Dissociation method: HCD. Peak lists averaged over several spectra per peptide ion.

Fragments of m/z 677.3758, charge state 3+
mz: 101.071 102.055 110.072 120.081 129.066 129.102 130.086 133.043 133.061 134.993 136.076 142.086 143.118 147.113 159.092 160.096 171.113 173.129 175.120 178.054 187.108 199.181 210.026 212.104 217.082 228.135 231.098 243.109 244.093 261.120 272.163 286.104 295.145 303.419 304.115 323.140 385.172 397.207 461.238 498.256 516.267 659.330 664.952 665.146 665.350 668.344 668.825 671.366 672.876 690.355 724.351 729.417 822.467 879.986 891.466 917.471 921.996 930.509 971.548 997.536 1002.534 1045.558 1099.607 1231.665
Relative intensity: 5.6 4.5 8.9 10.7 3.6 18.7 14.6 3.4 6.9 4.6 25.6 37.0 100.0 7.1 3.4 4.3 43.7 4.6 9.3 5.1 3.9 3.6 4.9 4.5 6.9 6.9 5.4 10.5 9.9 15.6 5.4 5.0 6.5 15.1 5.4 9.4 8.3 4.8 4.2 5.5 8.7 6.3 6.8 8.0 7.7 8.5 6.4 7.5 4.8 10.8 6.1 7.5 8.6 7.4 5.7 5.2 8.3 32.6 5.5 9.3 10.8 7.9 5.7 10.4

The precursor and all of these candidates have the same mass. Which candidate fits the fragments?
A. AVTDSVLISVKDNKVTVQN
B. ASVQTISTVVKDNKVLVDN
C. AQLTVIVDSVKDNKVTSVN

(A)
Series b and y, matched ions: 13 for A, 1 for B and 1 for C.

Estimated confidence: high
Peak labels: 101.071 [imm Q], 133.061 [y1+], 143.118 [a2+], 171.113 [b2+], 187.108 [internal SV], 217.082 [internal TD], 228.135 [internal VQ], 243.109 [y2-H2O+], 244.093 [y2-NH3+], 261.120 [y2+], 272.163 [b3+], 286.104 [internal TDS-H2O], 304.115 [internal TDS], 461.238 [y4+], 672.876 [y12++], 729.417 [y13++], 822.467 [y15++], 879.986 [y16++], 917.471 [y8+], 921.996 [y17-NH3++], 930.509 [y17++], 1045.558 [y9+], 1231.665 [y11+]